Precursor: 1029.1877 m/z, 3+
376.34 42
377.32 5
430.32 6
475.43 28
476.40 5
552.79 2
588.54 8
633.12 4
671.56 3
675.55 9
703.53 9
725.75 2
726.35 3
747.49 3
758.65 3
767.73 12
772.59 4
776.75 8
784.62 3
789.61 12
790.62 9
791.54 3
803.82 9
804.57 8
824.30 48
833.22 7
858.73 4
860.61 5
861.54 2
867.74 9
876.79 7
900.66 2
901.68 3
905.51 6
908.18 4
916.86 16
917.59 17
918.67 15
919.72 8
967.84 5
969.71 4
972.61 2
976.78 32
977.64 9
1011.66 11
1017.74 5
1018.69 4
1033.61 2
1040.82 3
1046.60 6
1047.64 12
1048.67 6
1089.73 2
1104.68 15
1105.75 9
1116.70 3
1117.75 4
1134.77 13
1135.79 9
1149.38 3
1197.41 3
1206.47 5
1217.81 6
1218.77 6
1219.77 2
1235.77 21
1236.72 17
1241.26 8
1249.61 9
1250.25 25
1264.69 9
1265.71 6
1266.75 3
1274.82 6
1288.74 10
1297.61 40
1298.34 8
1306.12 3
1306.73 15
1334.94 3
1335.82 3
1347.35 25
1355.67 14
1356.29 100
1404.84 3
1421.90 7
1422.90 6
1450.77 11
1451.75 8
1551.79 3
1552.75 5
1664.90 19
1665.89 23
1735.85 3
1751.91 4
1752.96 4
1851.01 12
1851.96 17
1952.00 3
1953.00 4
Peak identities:
376.34	y1 +K(+229.16)
475.43	y2 +V
588.54	y3 +L
675.55	y4 +S
789.61	y5 +N
918.67	y6 +E
1047.64	y7 +E
1134.77	y8 +S
1235.77	y9 +T
1334.94	y10 +V
1421.90	y11 +S
430.32	b2 +(+229.16)-TV
703.53	b4 +C(+57.02)I
905.51	b6 +SD
1033.61	b8 +AG
1104.68	b9 +A
1264.69	b10 +C(+57.02)
1450.77	b12 +GE
1551.79	b13 +T
776.75	b13++
1664.90	b14 +L
833.22	b14++
1751.91	b15 +S
1851.01	b16 +V
1952.00	b17 +T
976.78	b17++
1249.61	b22++
1306.12	b23++ +L
1355.67	b24++ +V
900.66	y6-H2O
901.68	y6-NH3
1116.70	y8-H2O
1117.75	y8-NH3
1217.81	y9-H2O
1404.84	y11-NH3
1046.60	y18-H2O++
824.30	b14-H2O++
867.74	b15-H2O++
767.73	b13-H2O++ or y12++
377.32	y1 13C
476.40	y2 13C
919.72	y6 13C
1048.67	y7 13C
1105.75	b9 13C
1135.79	y8 13C
1265.71	b10 13C
1335.82	y10 13C
1422.90	y11 13C
1451.75	b12 13C
1665.89	b14 13C
1752.96	b15 13C
1953.00	b17 13C
Leading candidate: (+229.16)-TVC(+57.02)ISDAGAC(+57.02)GETLSVTSEENSLVK(+229.16), secure, 99%
PTMs: a TMT 6/10/11-plex tag on the N-terminus, carbamidomethylation on C3, carbamidomethylation on C10 and a TMT 6/10/11-plex tag on K25
Molecular formula: C122[13C]8H219N31[15N]2O48S2
Theoretical neutral mass: 3084.5361 Da
Bonds covered: 19 of 24
Protein: Methyl-CpG-binding domain protein 4 (MBD4, O95243)
Location: 287-311
Observed mass: 3084.541 Da
Stretches of unproven order: T1-V2, C3-I4, S5-D6, A7-G8, G11-E12

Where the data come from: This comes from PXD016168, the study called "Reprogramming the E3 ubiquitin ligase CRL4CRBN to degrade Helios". Source organism: Homo sapiens. Sample details: run type: fraction series; strain: Jurkat; material: cells; health: T-cell acute lymphoblastic leukemia cell line; time: 4 hours; tmt channels: vehicle (DMSO) x3, ALV1 1 µM, ALV2 1 µM; fraction: 19. Cleavage enzyme: trypsin. The mass spectrometer used was Orbitrap Fusion Lumos, with CID as the fragmentation method. Fragments were measured at unit resolution, so match them within 0.5 m/z.